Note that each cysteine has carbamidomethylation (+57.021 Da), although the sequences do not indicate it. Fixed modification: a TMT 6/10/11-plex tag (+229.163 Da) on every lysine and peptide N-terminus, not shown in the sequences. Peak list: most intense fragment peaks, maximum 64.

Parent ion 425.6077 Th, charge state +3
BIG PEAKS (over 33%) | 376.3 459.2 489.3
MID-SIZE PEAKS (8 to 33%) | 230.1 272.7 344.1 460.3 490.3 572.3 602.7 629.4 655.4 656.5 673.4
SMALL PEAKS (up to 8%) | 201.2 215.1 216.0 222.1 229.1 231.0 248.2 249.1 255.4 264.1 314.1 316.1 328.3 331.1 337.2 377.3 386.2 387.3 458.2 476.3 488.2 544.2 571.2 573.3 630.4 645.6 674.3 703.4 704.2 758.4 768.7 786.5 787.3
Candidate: NDITLLK [possible] or NDLTLLK [possible]
Peak labels for the first candidate: b(2)++ at 230.1; a(1) at 316.1; b(4)-H2O++ at 328.3; b(4)++ at 337.2; b(1) at 344.1; y(1) at 376.3; y(1) iso1 at 377.3; b(2) at 459.2; b(2) iso1 at 460.3; y(2) at 489.3; y(2) iso1 at 490.3; a(3) at 544.2; b(3) at 572.3; b(3) iso1 at 573.3; b(4)-H2O at 655.4; b(4)-H2O iso1 at 656.5; b(4) at 673.4; b(4) iso1 at 674.3; y(4) at 703.4; b(5) at 786.5; b(5) iso1 at 787.3

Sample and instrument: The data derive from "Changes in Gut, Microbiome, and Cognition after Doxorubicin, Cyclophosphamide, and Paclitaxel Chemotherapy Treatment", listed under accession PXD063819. Sample organism: Mus musculus. The sample was digested using trypsin. Spectra were acquired on Orbitrap Eclipse. The fragment scans are low resolution (about ±0.5 m/z).